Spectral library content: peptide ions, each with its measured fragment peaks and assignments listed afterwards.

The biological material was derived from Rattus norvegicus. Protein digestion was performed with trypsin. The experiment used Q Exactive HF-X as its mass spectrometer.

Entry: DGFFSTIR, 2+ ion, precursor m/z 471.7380
200.140  114
201.120  31
205.100  25
213.660  42
213.680  66
215.140  27 <internal TI>
228.130  133
244.130  21
244.160  112
245.190  27
267.150  101
271.180  75 <y2-NH3>
274.120  63
275.100  24
284.160  23
288.200  59 <y2>
292.130  34 <a3>
304.160  30
318.140  54
320.120  106 <b3>
336.160  28
341.220  45
358.210  22
389.250  139 <y3>
432.260  22
458.270  29 <y4-H2O>
459.260  26 <y4-NH3>
476.280  725 <y4>
569.420  19
605.340  77 <y5-H2O>
606.330  66 <y5-NH3>
623.350  999 <y5>
715.400  28
770.420  80 <y6>
837.440  29
Certainty: 99%

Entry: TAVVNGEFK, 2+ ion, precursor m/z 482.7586
200.140  62
207.110  112
211.140  52
214.120  81 <internal VN>
217.100  316
227.140  81
234.120  63
239.110  44
244.170  57 <a3>
245.090  121
249.140  63
255.140  228
262.120  147
271.140  49 <internal VNG>
272.160  296 <b3>
276.170  44 <y2-H2O>
294.180  643 <y2>
301.110  324
333.190  219
334.140  54 <internal GEF>
383.160  75
385.200  40
400.180  152 <internal VNGE>
405.210  61 <y3-H2O>
416.150  39
423.220  78 <y3>
431.160  56
432.150  68
448.180  69 <internal NGEF>
464.220  63
480.250  287 <y4>
499.250  47
513.300  48
531.300  117
547.260  41
577.270  102 <y5-NH3>
588.310  216
594.290  841 <y5>
675.340  66 <y6-H2O>
676.340  85 <y6-NH3>
685.330  73
693.360  999 <y6>
701.350  60
702.360  238
703.350  76
782.360  106
792.420  844 <y7>
799.380  112
816.410  145
863.470  168 <y8>
Certainty: 99%

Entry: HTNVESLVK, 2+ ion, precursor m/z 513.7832
201.120  104
202.090  81
211.120  169 <a2>
214.120  124 <internal NV>
214.200  184
216.100  191
221.100  76 <b2-H2O>
226.160  97
228.170  94 <y2-H2O>
230.080  75
237.120  397
238.130  141
239.110  729 <b2>
244.170  541
245.170  183
246.180  644 <y2>
247.110  103
265.120  125
297.160  73
315.170  135
325.150  95
325.650  106 <b6-H2O 2+>
334.650  139 <b6 2+>
353.160  148 <b3>
359.260  121 <y3>
424.230  113 <a4>
430.190  136 <internal NVES>
434.220  84 <b4-H2O>
444.210  73 <internal TNVE>
446.300  382 <y4>
452.230  400 <b4>
504.780  894 <p-H2O 2+>
525.270  152
543.270  93
563.260  178 <b5-H2O>
564.250  81 <b5-NH3>
581.260  373 <b5>
582.280  80
609.290  79
616.320  79
626.320  119
632.280  241
644.320  90
650.290  866 <b6-H2O>
651.280  215 <b6-NH3>
668.300  679 <b6>
674.400  188 <y6>
735.380  242
736.370  84
743.400  79
745.370  238
746.350  173
753.390  281 <a7>
760.420  127
761.420  362
763.370  999 <b7-H2O>
781.380  527 <b7>
788.450  370 <y7>
862.460  368
863.440  92 <b8-NH3>
880.450  72 <b8>
889.500  588 <y8>
899.480  193
1025.560  80
Certainty: 99%

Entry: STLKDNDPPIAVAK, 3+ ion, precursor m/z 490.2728
200.100  61
200.140  96 <y2-H2O>
211.140  191
214.230  97
214.260  72
215.100  80
215.140  277
218.150  380 <y2>
221.130  526
242.190  84
249.130  103
257.140  89
258.140  96
273.640  157
282.180  521
284.160  99 <b3-H2O>
285.140  122
286.140  187
299.700  150 <y6 2+>
317.220  173 <y3>
324.150  87
348.230  342 <y7 2+>
352.170  61
353.260  159
358.170  232
366.680  157
379.240  145
381.250  304 <internal PIAV>
388.260  383 <y4>
400.160  61
409.220  269
423.260  255
437.710  60
438.160  74
446.280  71
450.310  65
452.290  102 <internal PIAVA>
455.190  65
456.180  83
473.200  275 <internal KDND>
478.300  163
501.340  220 <y5>
527.280  74 <b5-H2O>
538.290  153
545.300  76 <b5>
546.280  443
547.290  86
549.350  60
569.260  78
586.280  302
598.390  999 <y6>
642.310  61 <b6-NH3>
649.320  119
651.350  139
659.340  120 <b6>
666.340  75
690.340  134
695.450  524 <y7>
732.360  535
737.380  206
756.350  80 <b7-H2O>
766.370  197
774.360  545 <b7>
881.400  232
Certainty: 99%

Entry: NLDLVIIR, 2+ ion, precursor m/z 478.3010
200.140  746 <a2>
201.120  59
201.140  42
211.110  129 <b2-NH3>
211.130  12
213.160  40 <internal LV>
227.180  37
228.130  253 <b2>
228.170  15
229.120  104 <internal LD>
229.140  13
239.100  12
271.180  99 <y2-NH3>
272.180  12
281.110  11
284.120  53
288.200  68 <y2>
308.120  18
309.110  49
324.190  12
326.140  30 <b3-NH3>
326.240  26
328.190  121
342.210  12
343.160  116 <b3>
343.200  10
352.190  39
384.260  52 <y3-NH3>
401.290  250 <y3>
417.270  17
426.270  14
441.270  50 <internal LDLV>
446.790  11
451.260  27
461.270  19
500.360  340 <y4>
613.440  451 <y5>
667.450  12
686.440  12
694.460  14
710.460  32 <y6-H2O>
711.450  29 <y6-NH3>
728.470  999 <y6>
738.450  30
833.520  15
841.550  36 <y7>
851.530  298
905.600  13
Certainty: 99%

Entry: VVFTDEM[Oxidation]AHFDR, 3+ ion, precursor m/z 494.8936
200.140  999
201.090  94
201.140  57
217.080  176
219.150  194
221.130  407
228.130  272
231.110  96
245.080  82
247.140  58
248.160  96
249.120  154
287.640  132 <y4 2+>
290.140  202
305.160  139
314.170  52
328.110  79
335.190  224
346.130  147
356.170  53 <internal AHF>
364.150  80 <internal FTD>
364.670  73
382.140  61
397.180  52
420.190  256 <y3-NH3>
429.200  70 <y7-CH4SO 2+>
434.260  142
437.210  488 <y3>
452.190  127 <y7-H2O 2+>
461.200  126 <y7 2+>
486.710  210 <y8-CH4SO 2+>
518.710  196 <y8 2+>
528.230  72
537.230  284
537.740  178
542.230  60
563.300  117
569.230  244 <y9 2+>
574.280  520 <y4>
601.760  96
604.320  71
610.770  153 <y10-CH4SO 2+>
630.310  52
634.340  446
642.770  68 <y10 2+>
643.270  75 <y10 2+ 13C>
645.310  531 <y5>
648.320  52
728.350  333 <y6-CH4SO>
729.340  83
743.390  181
747.420  143
761.400  122
764.400  77
792.350  121 <y6>
857.380  249
884.480  53
885.460  67
921.380  86 <y7>
972.420  430 <y8-CH4SO>
1036.410  155 <y8>
1073.470  187 <y9-CH4SO>
1074.460  83
1137.450  70 <y9>
Certainty: 99%